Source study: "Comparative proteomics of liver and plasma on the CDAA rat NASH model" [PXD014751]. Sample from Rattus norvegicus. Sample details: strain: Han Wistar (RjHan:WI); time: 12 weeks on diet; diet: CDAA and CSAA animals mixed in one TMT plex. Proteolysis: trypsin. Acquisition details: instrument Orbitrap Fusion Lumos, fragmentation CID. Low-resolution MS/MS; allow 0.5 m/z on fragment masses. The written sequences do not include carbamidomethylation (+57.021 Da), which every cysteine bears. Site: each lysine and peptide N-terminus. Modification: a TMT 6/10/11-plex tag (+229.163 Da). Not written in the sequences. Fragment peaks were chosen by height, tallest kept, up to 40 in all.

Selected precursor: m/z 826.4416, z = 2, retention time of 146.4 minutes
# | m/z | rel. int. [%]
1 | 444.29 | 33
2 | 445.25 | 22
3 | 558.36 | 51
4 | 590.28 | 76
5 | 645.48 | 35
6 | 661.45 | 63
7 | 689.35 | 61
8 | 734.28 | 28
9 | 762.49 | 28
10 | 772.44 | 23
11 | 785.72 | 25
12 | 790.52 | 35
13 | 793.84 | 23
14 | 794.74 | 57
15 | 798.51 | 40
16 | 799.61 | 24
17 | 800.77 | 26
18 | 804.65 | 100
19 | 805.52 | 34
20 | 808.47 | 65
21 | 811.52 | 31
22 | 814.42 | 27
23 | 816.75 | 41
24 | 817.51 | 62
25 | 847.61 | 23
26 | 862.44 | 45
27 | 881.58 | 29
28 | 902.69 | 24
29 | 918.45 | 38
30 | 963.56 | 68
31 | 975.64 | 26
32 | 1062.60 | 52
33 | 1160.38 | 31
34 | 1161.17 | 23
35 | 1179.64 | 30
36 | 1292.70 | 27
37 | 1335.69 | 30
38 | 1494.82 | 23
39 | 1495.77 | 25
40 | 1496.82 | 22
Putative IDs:
1. SCLVTGAGGFLGQR (0.99)
Modifications: only the fixed ones; Elemental formula: C68[13C]4H119N20[15N]O21S; Calculated mass: 1650.8715 Da; Explained intensity: 43%; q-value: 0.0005; Peptide ends: one end was not made by the enzyme; Order taken from the database: C2-L3, G9-F10, G12-R14
Assignments: b3 (590.28) | b4 (689.35) | y7 (734.28) | a5 (762.49) | b5-H2O (772.44) | b5 (790.52) | p-H2O++ (817.51) | b6 (847.61) | y9 (862.44) | b7 (918.45) | y10 (963.56) | b8 (975.64) | y11 (1062.60) | b10 (1179.64) | b11 (1292.70) | y13 (1335.69)